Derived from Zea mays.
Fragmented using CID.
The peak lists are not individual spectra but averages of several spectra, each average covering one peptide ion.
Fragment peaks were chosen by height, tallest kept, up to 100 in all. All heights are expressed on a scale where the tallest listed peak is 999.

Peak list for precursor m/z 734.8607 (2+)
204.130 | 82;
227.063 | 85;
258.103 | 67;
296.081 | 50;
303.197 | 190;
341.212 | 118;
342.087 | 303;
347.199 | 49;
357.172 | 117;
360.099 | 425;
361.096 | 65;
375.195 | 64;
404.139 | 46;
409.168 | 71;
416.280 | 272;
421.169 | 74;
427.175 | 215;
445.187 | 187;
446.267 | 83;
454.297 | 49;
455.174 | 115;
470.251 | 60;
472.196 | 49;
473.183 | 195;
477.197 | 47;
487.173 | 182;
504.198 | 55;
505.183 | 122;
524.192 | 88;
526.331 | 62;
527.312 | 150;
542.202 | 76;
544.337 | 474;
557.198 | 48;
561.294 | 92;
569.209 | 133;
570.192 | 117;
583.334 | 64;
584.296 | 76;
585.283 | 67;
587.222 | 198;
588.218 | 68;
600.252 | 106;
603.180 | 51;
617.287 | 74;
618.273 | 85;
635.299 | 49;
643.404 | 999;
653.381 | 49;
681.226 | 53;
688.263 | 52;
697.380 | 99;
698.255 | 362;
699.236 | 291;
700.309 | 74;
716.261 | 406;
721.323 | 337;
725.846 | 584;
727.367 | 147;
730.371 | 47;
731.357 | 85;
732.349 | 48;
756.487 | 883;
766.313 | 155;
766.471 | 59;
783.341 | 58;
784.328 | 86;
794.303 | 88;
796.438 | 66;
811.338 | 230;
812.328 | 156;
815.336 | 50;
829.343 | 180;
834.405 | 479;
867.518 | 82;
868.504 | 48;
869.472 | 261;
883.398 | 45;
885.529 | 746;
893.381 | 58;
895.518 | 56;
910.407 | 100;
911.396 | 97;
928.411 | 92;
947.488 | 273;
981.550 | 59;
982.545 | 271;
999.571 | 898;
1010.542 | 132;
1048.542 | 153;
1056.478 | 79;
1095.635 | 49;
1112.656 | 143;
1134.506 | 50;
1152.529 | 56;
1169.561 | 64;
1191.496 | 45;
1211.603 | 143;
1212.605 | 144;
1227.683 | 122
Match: QEYTLLC(cam)DWIK
Reliability: 99%
PTMs: carbamidomethylation on C7; Share of listed intensity explained: 19%; Stretches of unproven order: Q1-E2, W9-K11
Assigned peaks: 258.103 = b2; 404.139 = b3-NH3; 421.169 = b3; 446.267 = y3; 504.198 = b4-H2O; 505.183 = b4-NH3; 561.294 = y4; 617.287 = b5-H2O; 618.273 = b5-NH3; 635.299 = b5; 721.323 = y5; 725.846 = p-H2O^2+; 730.371 = b6-H2O; 731.357 = b6-NH3; 732.349 = b6-NH3 M+1; 834.405 = y6; 947.488 = y7; 1048.542 = y8; 1191.496 = b9-H2O; 1211.603 = y9; 1212.605 = y9 M+1